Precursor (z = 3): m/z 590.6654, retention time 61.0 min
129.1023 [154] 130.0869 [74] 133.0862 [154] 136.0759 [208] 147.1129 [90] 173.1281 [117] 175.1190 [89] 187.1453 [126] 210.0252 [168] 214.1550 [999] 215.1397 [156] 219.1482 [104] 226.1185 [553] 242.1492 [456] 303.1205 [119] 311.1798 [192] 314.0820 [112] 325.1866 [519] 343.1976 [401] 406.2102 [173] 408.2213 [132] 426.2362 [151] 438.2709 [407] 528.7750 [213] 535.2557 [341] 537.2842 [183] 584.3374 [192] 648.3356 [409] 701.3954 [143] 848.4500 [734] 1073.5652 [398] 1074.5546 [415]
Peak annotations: 147.1129 -> y1, 406.2102 -> y3, 535.2557 -> y4, 648.3356 -> y5, 848.4500 -> y7, 1073.5652 -> y9, 537.2842 -> y9²⁺, 242.1492 -> b2, 343.1976 -> b3, 584.3374 -> b6, 129.1023 -> y1-H2O, 130.0869 -> y1-NH3, 528.7750 -> y9-NH3²⁺, 325.1866 -> b3-H2O, 438.2709 -> b4-H2O, 214.1550 -> a2, 187.1453 -> int IT-CO, 215.1397 -> int IT, 226.1185 -> int PQ, 426.2362 -> int IPQS
ID: (cam)-AITIAGIPQSIIEC(cam)VK
Est. probability: 0.75

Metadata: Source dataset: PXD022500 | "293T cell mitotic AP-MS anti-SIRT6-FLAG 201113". Species sampled: Homo sapiens. The study asks how SIRT6 and the anaphase-promoting complex (APC/C) regulate each other during mitosis. HEK293T cells stably expressing FLAG-tagged SIRT6 or an empty vector were arrested in mitosis with paclitaxel, and anti-FLAG immunoprecipitates were analysed by affinity purification mass spectrometry to find SIRT6 interaction partners. Recorded for this sample: strain: HEK293T; material: cells; treatment: paclitaxel (mitotic arrest); time: mitosis; medium: DMEM with 10% fetal bovine serum; extract: anti-FLAG immunoprecipitation, in-gel digest. Enzymatic digestion was performed using trypsin. Instrument used: Q Exactive HF. Fragmentation used: HCD.